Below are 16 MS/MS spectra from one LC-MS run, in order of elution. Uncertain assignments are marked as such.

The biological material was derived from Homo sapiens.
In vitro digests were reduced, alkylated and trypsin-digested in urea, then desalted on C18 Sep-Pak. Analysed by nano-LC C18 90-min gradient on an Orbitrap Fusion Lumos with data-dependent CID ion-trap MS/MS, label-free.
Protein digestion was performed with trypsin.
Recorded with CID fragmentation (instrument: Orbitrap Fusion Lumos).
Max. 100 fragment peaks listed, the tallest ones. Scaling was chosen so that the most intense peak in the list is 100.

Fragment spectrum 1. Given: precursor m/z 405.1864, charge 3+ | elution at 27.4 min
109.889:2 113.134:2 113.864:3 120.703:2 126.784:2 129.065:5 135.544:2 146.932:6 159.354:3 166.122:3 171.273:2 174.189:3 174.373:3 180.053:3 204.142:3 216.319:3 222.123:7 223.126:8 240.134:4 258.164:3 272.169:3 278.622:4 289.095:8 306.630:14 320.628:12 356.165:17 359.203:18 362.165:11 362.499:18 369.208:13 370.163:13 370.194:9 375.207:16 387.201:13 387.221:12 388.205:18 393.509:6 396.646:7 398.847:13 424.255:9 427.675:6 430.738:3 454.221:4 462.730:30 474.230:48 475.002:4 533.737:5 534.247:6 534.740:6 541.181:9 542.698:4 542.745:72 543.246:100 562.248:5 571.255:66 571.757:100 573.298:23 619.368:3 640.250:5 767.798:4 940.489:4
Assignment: AGC[Carbamidomethyl]DHVVDSPR selected as M+1
P(correct): 99%
Close rivals: none found
Organism: Homo sapiens
Fragment assignments:
129.07 → b2
272.17 → y2
289.10 → b3
320.63 → b6(2+)
359.20 → y3
362.17 → y9(3+)
362.50 → y9(3+) iso1
370.16 → b7(2+)
398.85 → parent-H2O(3+)
427.68 → b8(2+)
454.22 → y8-NH3(2+)
462.73 → y8(2+)
474.23 → y4
533.74 → y9-H2O(2+)
541.18 → b5
542.75 → y9(2+)
543.25 → y9(2+) iso1
562.25 → y10-H2O(2+)
571.26 → y10(2+)
571.76 → y10(2+) iso1
573.30 → y5
640.25 → b6

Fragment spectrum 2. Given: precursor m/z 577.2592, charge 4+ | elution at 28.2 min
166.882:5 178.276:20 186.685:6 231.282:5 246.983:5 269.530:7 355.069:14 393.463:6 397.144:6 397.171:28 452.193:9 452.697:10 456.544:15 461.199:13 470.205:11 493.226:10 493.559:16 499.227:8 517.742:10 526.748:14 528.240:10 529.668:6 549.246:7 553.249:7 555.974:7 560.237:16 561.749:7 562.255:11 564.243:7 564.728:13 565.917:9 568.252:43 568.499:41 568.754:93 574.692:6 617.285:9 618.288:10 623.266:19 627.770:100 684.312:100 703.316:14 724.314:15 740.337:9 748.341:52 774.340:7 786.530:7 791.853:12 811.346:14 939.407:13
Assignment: KDSYETSQLDDQSAETHSHK
P(correct): 90%
Close rivals: none found
Precursor error: -0.8 ppm; Organism: Homo sapiens
Fragment assignments:
397.17 → b7-H2O(2+)
456.54 → y12(3+)
461.20 → b8-H2O(2+)
470.21 → b8(2+)
499.23 → y13(3+)
517.74 → b9-H2O(2+)
526.75 → b9(2+)
528.24 → y14(3+)
561.75 → y10-NH3(2+)
623.27 → b5
627.77 → y11(2+)
684.31 → y12(2+)
724.31 → b6
748.34 → y13(2+)
791.85 → y14(2+)
811.35 → b7
939.41 → b8

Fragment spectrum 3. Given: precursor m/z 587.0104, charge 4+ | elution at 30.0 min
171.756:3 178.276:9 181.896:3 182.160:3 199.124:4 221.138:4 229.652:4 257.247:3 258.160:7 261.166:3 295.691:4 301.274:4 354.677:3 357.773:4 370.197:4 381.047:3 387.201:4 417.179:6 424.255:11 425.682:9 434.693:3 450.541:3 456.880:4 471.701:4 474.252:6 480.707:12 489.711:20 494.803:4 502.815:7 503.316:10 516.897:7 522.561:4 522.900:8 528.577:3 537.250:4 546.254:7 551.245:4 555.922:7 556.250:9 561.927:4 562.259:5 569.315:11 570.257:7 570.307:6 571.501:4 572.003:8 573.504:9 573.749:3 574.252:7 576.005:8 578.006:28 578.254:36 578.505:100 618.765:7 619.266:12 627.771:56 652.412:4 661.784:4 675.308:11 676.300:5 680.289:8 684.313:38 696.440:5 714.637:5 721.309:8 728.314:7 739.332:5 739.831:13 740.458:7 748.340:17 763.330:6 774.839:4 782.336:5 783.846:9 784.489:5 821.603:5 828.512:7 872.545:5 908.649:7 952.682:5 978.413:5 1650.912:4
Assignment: GKDSYET[Dehydrated]SQLDDQSAETHSHK
P(correct): 25%
Close rivals: GKDSYETS[Dehydrated]QLDDQSAETHSHK (confidence 10%); other (confidence 65%)
Fragment assignments, assuming the first:
425.68 → b8(2+)
480.71 → b9-H2O(2+)
489.71 → b9(2+)
537.25 → b10-H2O(2+)
546.25 → b10(2+)
551.25 → b5
555.92 → y15(3+)
570.26 → y10(2+)
618.77 → y11-H2O(2+)
627.77 → y11(2+)
675.31 → y12-H2O(2+)
680.29 → b6
684.31 → y12(2+)
739.33 → y13-H2O(2+)
739.83 → y13-NH3(2+)
748.34 → y13(2+)
763.33 → b7
978.41 → b9

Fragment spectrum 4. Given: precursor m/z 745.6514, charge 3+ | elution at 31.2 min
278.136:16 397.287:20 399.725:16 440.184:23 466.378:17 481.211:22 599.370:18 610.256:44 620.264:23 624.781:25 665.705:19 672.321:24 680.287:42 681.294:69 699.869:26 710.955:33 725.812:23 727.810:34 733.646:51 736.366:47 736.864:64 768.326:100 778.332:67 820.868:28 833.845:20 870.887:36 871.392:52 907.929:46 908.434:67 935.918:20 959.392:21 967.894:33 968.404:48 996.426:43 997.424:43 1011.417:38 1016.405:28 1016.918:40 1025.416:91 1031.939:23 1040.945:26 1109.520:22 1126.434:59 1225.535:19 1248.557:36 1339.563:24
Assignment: GKDSYETSQLDDQSAETHSH
P(correct): 99%
Close rivals: none found
Precursor error: -1.6 ppm; Organism: Homo sapiens
Fragment assignments:
440.18 → y8-NH3(2+)
481.21 → y4
610.26 → y5
620.26 → y11(2+)
680.29 → b6
681.29 → y6
727.81 → y13(2+)
768.33 → y7
778.33 → y14(2+)
833.85 → y15-H2O(2+)
959.39 → y17-NH3(2+)
967.89 → y17(2+)
968.40 → y17(2+) iso1
996.43 → b9
997.42 → b9 iso1
1011.42 → y9
1016.41 → y18-H2O(2+)
1025.42 → y18(2+)
1126.43 → y10
1339.56 → b12

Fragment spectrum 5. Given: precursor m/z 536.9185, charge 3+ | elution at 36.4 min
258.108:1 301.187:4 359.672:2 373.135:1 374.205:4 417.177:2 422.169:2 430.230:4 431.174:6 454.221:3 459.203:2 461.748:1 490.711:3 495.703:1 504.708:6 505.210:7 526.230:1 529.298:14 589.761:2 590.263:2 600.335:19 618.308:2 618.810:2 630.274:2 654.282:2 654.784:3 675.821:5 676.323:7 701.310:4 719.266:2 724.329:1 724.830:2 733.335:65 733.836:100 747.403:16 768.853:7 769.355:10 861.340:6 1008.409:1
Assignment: KSRVEFC[Carbamidomethyl]HEEMR selected as M+1
P(correct): 45%
Close rivals: other (confidence 55%)
Fragment assignments:
374.21 → b6(2+)
422.17 → y6-H2O(2+)
431.17 → y6(2+)
454.22 → b7(2+)
495.70 → y7-H2O(2+)
504.71 → y7(2+)
505.21 → y7(2+) iso1
701.31 → y5
861.34 → y6
1008.41 → y7

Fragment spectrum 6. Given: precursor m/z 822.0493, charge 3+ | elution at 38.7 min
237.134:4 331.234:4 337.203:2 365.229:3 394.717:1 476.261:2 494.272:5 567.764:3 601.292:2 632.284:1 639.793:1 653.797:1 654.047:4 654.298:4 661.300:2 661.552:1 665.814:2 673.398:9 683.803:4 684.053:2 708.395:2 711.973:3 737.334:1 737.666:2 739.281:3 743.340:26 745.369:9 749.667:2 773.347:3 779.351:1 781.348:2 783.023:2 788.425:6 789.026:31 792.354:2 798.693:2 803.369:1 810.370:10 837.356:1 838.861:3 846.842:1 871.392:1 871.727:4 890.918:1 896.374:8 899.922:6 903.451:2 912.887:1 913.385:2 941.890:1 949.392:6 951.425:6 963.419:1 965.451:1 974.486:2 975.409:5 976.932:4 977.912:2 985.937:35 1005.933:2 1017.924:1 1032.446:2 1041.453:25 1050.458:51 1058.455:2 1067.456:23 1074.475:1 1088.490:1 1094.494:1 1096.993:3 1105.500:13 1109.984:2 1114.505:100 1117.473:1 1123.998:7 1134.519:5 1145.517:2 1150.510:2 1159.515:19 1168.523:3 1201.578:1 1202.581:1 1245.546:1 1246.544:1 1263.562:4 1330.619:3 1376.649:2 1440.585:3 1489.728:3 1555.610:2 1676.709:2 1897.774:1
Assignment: none found

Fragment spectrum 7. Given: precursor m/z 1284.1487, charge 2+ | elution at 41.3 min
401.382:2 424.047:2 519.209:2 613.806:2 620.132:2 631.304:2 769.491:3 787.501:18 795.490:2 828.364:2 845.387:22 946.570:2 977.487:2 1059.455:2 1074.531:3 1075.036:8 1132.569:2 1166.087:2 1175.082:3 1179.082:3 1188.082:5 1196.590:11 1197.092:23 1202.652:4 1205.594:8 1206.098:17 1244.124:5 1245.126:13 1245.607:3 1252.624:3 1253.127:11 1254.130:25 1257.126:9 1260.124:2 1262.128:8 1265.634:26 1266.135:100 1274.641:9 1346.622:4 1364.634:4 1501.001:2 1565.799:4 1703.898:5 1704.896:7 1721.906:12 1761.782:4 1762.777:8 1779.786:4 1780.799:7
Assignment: RFNQPSDRHPEHYDTAILLTR selected as M+1
P(correct): 90%
Close rivals: none found
Organism: Homo sapiens
Fragment assignments:
769.49 → y7-H2O
787.50 → y7
828.36 → b7-NH3
845.39 → b7
1075.04 → y18(2+)
1188.08 → b20-NH3(2+)
1196.59 → b20(2+)
1197.09 → b20(2+) iso1
1202.65 → y10
1205.59 → y20(2+)
1206.10 → y20(2+) iso1
1274.64 → parent-H2O(2+)
1346.62 → b11-H2O
1364.63 → b11
1565.80 → y13
1703.90 → y14-H2O
1704.90 → y14-H2O iso1
1721.91 → y14
1761.78 → b14-H2O
1762.78 → b14-H2O iso1
1779.79 → b14
1780.80 → b14 iso1

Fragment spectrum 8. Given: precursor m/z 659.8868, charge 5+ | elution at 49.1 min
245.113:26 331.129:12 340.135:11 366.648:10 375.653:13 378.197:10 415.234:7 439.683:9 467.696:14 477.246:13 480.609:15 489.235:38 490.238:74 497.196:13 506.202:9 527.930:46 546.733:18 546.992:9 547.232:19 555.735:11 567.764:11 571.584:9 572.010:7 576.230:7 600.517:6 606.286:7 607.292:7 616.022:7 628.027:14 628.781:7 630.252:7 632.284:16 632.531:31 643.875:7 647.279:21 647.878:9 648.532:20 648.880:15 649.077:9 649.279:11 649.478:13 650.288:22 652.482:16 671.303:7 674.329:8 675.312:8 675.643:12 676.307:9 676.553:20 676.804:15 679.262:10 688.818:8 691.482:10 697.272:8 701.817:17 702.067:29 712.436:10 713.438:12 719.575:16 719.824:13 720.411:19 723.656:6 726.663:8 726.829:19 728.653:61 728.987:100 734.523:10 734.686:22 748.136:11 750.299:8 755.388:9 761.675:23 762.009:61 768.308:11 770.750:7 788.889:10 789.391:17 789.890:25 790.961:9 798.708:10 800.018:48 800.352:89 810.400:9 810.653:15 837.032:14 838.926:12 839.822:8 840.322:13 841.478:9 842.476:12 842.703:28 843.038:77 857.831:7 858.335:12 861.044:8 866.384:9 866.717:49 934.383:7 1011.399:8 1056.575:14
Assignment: HC[Carbamidomethyl]PNTSAQDVC[Carbamidomethyl]AQLWC[Carbamidomethyl]HTDGAEPLC[Carbamidomethyl]HTK selected as M+2
P(correct): 50%
Close rivals: other (confidence 50%)
Fragment assignments:
340.14 → b6-H2O(2+)
375.65 → b7-H2O(2+)
378.20 → y6(2+)
439.68 → b8-H2O(2+)
497.20 → b9-H2O(2+)
506.20 → b9(2+)
546.73 → b10-H2O(2+)
547.23 → b10-H2O(2+) iso1
555.74 → b10(2+)
675.31 → y17(3+)
675.64 → y17(3+) iso1
679.26 → b6-H2O
697.27 → b6
728.65 → y18(3+)
728.99 → y18(3+) iso1
750.30 → b7-H2O
755.39 → y6
761.68 → y19(3+)
762.01 → y19(3+) iso1
768.31 → b7
800.02 → y20(3+)
800.35 → y20(3+) iso1
842.70 → y21(3+)
843.04 → y21(3+) iso1
866.38 → y22(3+)
866.72 → y22(3+) iso1
1011.40 → b9

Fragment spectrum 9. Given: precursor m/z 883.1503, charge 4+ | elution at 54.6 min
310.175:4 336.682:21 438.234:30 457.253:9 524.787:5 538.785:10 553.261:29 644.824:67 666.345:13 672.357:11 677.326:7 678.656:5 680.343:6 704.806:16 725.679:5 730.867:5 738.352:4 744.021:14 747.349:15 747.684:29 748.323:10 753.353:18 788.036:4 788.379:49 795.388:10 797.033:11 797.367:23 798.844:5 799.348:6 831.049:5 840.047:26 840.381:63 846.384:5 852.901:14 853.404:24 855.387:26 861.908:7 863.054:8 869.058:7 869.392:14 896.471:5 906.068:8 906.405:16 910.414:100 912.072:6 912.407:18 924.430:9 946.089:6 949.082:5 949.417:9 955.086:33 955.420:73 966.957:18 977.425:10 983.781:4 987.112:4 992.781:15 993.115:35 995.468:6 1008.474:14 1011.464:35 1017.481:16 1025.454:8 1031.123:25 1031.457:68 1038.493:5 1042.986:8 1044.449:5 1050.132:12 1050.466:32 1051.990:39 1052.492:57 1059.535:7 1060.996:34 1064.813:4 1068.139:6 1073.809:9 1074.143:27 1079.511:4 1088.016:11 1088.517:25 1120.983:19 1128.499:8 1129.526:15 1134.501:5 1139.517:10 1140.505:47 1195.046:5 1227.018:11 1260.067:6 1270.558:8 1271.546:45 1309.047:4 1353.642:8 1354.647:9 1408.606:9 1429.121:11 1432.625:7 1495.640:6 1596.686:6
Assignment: FRRPDIQYPDATDEDITSHMESEELN[Deamidated]GAYK selected as M+1
P(correct): 90%
Close rivals: none found
Organism: Homo sapiens
Fragment assignments:
310.18 → y2
336.68 → b5(2+)
438.23 → y4
457.25 → b7(2+)
538.79 → b8(2+)
553.26 → y5
644.82 → b10(2+)
666.35 → y6
672.36 → b5
678.66 → b17(3+)
680.34 → b11(2+)
704.81 → y12(2+)
730.87 → b12(2+)
748.32 → y13(2+)
753.35 → b19(3+)
788.38 → b13(2+)
795.39 → y7
797.03 → b20(3+)
797.37 → b20(3+) iso1
798.84 → y14(2+)
799.35 → y14(2+) iso1
840.05 → b21(3+)
840.38 → b21(3+) iso1
846.38 → y15-H2O(2+)
852.90 → b14(2+)
853.40 → b14(2+) iso1
855.39 → y15(2+)
869.06 → b22(3+)
869.39 → b22(3+) iso1
896.47 → b7-NH3
910.41 → b15(2+)
912.07 → b23(3+)
912.41 → b23(3+) iso1
924.43 → y8
955.09 → b24(3+)
955.42 → b24(3+) iso1
966.96 → b16(2+)
977.43 → y17(2+)
992.78 → b25(3+)
993.12 → b25(3+) iso1
1008.47 → b17-H2O(2+)
1011.46 → y9
1017.48 → b17(2+)
1031.12 → b26(3+)
1031.46 → b26(3+) iso1
1050.13 → b27(3+)
1050.47 → b27(3+) iso1
1051.99 → b18-H2O(2+)
1052.49 → b18-NH3(2+)
1059.54 → b8-NH3
1061.00 → b18(2+)
1073.81 → b28(3+)
1074.14 → b28(3+) iso1
1120.98 → y20(2+)
1129.53 → b19(2+)
1140.51 → y10
1195.05 → b20(2+)
1227.02 → y22(2+)
1271.55 → y11
1408.61 → y12
1429.12 → y25(2+)
1495.64 → y13
1596.69 → y14

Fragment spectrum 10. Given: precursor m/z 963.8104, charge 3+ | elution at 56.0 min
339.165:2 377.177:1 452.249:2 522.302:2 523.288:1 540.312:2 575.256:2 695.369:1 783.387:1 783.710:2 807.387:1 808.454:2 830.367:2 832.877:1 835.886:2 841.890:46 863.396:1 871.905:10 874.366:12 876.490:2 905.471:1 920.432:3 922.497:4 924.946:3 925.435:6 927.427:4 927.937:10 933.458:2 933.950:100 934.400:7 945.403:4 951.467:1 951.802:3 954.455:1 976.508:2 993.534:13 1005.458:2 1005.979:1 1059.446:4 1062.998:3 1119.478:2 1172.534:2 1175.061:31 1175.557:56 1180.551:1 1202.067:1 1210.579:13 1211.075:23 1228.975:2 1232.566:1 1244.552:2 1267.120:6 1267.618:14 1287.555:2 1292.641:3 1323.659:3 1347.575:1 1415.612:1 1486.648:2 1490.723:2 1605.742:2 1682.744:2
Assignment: QNLLAPQN[Deamidated]AVSSEETNDFKQETLPSK
P(correct): 20%
Close rivals: QNLLAPQNAVSSEETN[Deamidated]DFKQETLPSK (confidence 10%); QNLLAPQNAVSSEETNDFKQ[Deamidated]ETLPSK (confidence 10%); QNLLAPQNAVSSEETNDFKQETLPSK selected as M+1 (confidence 5%); other (confidence 55%)
Fragment assignments, assuming the first:
339.17 → b3-NH3
452.25 → b4-NH3
522.30 → b5-H2O
523.29 → b5-NH3
540.31 → b5
920.43 → y16(2+)
1063.00 → y19(2+)
1175.56 → y21(2+)
1202.07 → y22-H2O(2+)
1211.08 → y22(2+)
1267.62 → y23(2+)

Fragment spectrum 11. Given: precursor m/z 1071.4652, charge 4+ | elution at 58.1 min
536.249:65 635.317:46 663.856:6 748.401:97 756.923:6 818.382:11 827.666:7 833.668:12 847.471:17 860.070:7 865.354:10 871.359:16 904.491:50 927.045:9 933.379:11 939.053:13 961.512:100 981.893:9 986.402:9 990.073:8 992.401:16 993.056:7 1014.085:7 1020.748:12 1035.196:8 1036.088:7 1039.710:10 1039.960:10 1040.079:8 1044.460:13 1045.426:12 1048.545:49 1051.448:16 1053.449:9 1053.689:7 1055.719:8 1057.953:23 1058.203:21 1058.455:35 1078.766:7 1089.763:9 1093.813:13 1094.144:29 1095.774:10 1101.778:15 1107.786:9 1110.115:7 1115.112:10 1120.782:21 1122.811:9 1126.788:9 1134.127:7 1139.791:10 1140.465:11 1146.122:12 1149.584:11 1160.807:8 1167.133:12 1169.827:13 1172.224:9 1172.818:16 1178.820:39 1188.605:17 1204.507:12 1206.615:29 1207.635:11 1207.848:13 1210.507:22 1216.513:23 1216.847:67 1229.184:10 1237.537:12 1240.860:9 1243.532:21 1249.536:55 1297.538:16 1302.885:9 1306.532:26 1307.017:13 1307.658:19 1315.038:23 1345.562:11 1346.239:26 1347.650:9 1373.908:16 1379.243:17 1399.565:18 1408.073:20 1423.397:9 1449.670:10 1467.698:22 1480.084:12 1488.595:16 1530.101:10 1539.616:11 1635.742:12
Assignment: QC[Carbamidomethyl]QFTFGEDSKHC[Carbamidomethyl]PDAASTC[Carbamidomethyl]STLWC[Carbamidomethyl]TGTSGGVLVC[Carbamidomethyl]QTK selected as M+1
P(correct): 90%
Close rivals: none found
Organism: Homo sapiens
Fragment assignments:
536.25 → y4
635.32 → y5
748.40 → y6
818.38 → y15-H2O(2+)
847.47 → y7
904.49 → y8
939.05 → b24(3+)
961.51 → y9
981.89 → b17-NH3(2+)
992.40 → b25(3+)
1048.55 → y10
1078.77 → b28(3+)
1107.79 → b29(3+)
1126.79 → b30(3+)
1149.58 → y11
1178.82 → b32(3+)
1188.61 → y12-H2O
1206.62 → y12
1216.51 → b33(3+)
1216.85 → b33(3+) iso1
1249.54 → b34(3+)
1302.89 → b35(3+)
1306.53 → b23-NH3(2+)
1307.66 → y13
1315.04 → b23(2+)
1345.56 → b36(3+)
1379.24 → b37(3+)
1399.57 → b24-NH3(2+)
1408.07 → b24(2+)
1449.67 → y14-H2O
1467.70 → y14
1530.10 → b26-NH3(2+)
1635.74 → y15-H2O

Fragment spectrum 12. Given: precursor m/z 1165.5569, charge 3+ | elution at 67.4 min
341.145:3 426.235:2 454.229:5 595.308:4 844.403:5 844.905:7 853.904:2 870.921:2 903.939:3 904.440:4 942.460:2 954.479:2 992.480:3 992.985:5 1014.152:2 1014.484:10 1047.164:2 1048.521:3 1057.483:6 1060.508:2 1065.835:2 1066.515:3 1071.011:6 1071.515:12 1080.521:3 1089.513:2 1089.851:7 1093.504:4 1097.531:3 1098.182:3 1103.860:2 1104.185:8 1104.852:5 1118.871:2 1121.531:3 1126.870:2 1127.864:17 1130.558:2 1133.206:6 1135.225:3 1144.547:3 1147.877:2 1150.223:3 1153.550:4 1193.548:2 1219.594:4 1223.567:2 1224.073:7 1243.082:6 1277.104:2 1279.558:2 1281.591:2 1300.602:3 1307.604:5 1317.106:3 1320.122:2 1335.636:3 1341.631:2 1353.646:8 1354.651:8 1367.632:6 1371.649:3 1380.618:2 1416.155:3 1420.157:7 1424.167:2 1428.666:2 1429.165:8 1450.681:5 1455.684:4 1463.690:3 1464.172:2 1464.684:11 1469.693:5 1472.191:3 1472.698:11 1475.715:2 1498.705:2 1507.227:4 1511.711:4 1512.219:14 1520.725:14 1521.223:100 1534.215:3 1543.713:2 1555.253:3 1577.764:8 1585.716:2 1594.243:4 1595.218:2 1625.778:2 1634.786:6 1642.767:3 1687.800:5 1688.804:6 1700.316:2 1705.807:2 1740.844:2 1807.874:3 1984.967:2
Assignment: SHC[Carbamidomethyl]IAEVEKDAIPEN[Ammonia-loss]LPPLTADFAEDKDVC[Carbamidomethyl]K
P(correct): 30%
Close rivals: other (confidence 70%)
Fragment assignments:
844.40 → y15-H2O(2+)
844.91 → y15-NH3(2+)
992.48 → b18(2+)
992.99 → b18(2+) iso1
1014.48 → y18-NH3(2+)
1071.52 → y19(2+)
1093.50 → y9-H2O
1279.56 → y11-H2O
1335.64 → b12-H2O
1353.65 → b12
1354.65 → b12 iso1
1380.62 → y12-H2O
1450.68 → b13
1463.69 → y26(2+)
1511.71 → y13
1687.80 → y15-H2O
1688.80 → y15-NH3
1705.81 → y15

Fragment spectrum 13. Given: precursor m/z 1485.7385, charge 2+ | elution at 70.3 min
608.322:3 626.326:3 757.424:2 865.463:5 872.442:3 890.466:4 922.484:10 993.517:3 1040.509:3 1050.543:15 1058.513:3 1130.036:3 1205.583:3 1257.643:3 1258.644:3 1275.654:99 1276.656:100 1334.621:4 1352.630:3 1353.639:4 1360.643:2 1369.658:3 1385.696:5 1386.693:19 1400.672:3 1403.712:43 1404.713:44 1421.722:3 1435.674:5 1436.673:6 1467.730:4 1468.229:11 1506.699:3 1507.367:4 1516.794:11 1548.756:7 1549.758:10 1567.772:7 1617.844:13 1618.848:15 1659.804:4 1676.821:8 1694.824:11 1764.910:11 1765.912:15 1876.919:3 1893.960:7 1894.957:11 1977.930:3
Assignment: GLSGSFLLDGEEFTIQPQGAGGSLAQPHR selected as M+1
P(correct): 90%
Close rivals: none found
Organism: Homo sapiens
Fragment assignments:
608.32 → y5
757.42 → b8-H2O
865.46 → y8
872.44 → b9-H2O
890.47 → b9
922.48 → y9
993.52 → y10
1040.51 → y20(2+)
1050.54 → y11
1058.51 → b11-H2O
1257.64 → y13-H2O
1258.64 → y13-H2O iso1
1275.65 → y13
1276.66 → y13 iso1
1334.62 → b13-H2O
1352.63 → b13
1353.64 → b13 iso1
1385.70 → y14-H2O
1386.69 → y14-NH3
1403.71 → y14
1404.71 → y14 iso1
1435.67 → b14-H2O
1436.67 → b14-H2O iso1
1516.79 → y15
1548.76 → b15-H2O
1549.76 → b15-H2O iso1
1617.84 → y16
1618.85 → y16 iso1
1676.82 → b16-H2O
1694.82 → b16
1764.91 → y17
1765.91 → y17 iso1
1876.92 → y18-NH3
1893.96 → y18
1894.96 → y18 iso1

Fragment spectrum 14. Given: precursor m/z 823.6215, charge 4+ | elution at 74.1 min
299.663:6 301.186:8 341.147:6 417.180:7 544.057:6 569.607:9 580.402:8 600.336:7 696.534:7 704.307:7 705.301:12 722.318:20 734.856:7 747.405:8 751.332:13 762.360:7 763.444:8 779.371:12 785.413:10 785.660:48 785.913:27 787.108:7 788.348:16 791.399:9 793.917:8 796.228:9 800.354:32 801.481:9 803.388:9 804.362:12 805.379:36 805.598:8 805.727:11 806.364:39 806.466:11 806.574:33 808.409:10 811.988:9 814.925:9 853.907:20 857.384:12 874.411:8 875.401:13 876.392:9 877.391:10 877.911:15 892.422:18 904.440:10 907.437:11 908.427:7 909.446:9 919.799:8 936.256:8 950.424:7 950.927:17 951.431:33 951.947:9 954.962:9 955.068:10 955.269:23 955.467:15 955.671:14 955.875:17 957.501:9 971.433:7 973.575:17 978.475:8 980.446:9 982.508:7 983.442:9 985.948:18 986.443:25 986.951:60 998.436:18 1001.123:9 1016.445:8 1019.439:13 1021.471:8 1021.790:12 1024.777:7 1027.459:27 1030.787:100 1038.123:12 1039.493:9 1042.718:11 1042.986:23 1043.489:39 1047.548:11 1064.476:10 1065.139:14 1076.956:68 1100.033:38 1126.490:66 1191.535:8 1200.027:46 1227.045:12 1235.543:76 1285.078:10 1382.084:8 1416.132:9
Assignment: no confident match

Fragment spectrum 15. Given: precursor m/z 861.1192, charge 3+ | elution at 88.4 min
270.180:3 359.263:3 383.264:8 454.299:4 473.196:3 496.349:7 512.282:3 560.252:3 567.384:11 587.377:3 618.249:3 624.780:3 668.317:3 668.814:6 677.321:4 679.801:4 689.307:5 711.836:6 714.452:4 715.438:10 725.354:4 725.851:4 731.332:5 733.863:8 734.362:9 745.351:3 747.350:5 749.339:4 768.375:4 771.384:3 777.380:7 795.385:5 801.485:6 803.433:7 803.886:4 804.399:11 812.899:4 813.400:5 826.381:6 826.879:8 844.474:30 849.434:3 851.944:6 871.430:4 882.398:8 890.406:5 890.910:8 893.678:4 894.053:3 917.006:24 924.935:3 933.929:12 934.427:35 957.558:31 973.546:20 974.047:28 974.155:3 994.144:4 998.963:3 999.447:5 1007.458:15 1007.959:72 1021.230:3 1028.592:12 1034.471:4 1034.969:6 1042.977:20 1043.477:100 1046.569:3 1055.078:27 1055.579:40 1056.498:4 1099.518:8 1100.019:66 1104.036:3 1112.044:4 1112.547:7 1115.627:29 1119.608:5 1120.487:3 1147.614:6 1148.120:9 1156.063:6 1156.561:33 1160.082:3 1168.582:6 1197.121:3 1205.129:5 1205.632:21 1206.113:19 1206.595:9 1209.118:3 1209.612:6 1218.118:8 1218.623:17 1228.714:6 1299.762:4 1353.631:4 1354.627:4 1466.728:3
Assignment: no confident match

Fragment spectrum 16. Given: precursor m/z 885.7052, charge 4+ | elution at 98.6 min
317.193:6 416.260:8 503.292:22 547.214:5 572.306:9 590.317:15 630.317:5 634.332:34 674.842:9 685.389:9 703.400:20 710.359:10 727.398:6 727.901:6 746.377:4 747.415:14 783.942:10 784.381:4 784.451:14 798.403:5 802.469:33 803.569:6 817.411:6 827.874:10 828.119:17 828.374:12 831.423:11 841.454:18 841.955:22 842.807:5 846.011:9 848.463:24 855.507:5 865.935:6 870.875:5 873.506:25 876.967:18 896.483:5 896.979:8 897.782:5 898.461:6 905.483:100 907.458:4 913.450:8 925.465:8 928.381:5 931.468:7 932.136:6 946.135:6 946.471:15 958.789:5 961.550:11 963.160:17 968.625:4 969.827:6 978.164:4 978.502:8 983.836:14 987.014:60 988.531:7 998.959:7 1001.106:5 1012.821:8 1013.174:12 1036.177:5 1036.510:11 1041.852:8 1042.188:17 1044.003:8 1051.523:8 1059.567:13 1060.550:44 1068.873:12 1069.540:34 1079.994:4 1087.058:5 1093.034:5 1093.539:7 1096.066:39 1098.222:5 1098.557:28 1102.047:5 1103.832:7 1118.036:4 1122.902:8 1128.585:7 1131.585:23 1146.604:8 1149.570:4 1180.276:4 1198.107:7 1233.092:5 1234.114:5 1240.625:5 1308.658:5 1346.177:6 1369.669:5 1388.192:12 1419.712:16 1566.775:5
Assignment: FVETLLVADASMAAFYGADLQNHILTLMSVAAR selected as M+1
P(correct): 99%
Close rivals: none found
Organism: Homo sapiens
Fragment assignments:
317.19 → y3
416.26 → y4
503.29 → y5
572.31 → b5-H2O
590.32 → b5
634.33 → y6
685.39 → b6-H2O
703.40 → b6
727.40 → y13(2+)
727.90 → y13(2+) iso1
747.42 → y7
783.94 → y14(2+)
784.45 → b7-H2O
798.40 → y22(3+)
802.47 → b7
841.45 → y15(2+)
841.96 → y15(2+) iso1
848.46 → y8
873.51 → b8
876.97 → y16(2+)
896.48 → y17-H2O(2+)
896.98 → y17-H2O(2+) iso1
905.48 → y17(2+)
946.14 → y27(3+)
946.47 → y27(3+) iso1
961.55 → y9
978.50 → y18-NH3(2+)
983.84 → y28(3+)
987.01 → y18(2+)
988.53 → b9
1059.57 → b10
1060.55 → y19(2+)
1087.06 → y20-H2O(2+)
1096.07 → y20(2+)
1098.22 → y31(3+)
1098.56 → y31(3+) iso1
1128.59 → b11-H2O
1131.59 → y21(2+)
1146.60 → b11
1180.28 → parent(3+)
1233.09 → b23(2+)
1240.63 → y23(2+)
1346.18 → b25(2+)
1388.19 → b26-NH3(2+)
1419.71 → b14
1566.78 → b15